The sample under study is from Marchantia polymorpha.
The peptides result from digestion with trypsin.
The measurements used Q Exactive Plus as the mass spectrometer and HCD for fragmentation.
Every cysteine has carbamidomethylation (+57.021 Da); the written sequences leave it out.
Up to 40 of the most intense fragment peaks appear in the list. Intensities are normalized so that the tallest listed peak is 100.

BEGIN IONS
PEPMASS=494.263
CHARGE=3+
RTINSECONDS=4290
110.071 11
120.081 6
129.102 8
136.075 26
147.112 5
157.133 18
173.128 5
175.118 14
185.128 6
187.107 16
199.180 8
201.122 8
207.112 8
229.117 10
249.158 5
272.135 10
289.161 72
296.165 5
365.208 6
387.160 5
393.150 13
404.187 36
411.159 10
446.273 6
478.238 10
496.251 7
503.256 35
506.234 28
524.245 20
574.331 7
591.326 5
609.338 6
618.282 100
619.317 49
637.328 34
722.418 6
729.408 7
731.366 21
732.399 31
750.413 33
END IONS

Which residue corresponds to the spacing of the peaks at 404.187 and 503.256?
The distance between the peaks is 99.069, which fits the residue mass of valine (V), 99.068.

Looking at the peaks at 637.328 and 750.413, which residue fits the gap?
The interval measures 113.085 and matches leucine or isoleucine (L/I), residue mass 113.084.

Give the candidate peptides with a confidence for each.
EGSHILLIDVDNR
ID confidence: 99%

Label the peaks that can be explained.
110.07 imm(H), 175.12 y1, 201.12 int. ID-CO, 229.12 int. ID, 272.14 y2-NH3, 289.16 y2, 387.16 y3-NH3, 393.15 b4-H2O, 404.19 y3, 411.16 b4, 496.25 a5, 503.26 y4, 506.23 b5-H2O, 524.25 b5, 609.34 a6, 618.28 y5, 619.32 b6-H2O, 637.33 b6, 722.42 a7, 731.37 y6, 732.40 b7-H2O, 750.41 b7

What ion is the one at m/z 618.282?
The identity of the m/z 618.282 peak is y5: the last 5 residues (DVDNR), charge 1+.

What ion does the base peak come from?
Peak at m/z 618.282, assigned y5: the last 5 residues (DVDNR), charge 1+.

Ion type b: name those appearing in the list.
b4, b5, b6 and b7.

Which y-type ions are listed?
y1, y2, y3, y4, y5 and y6.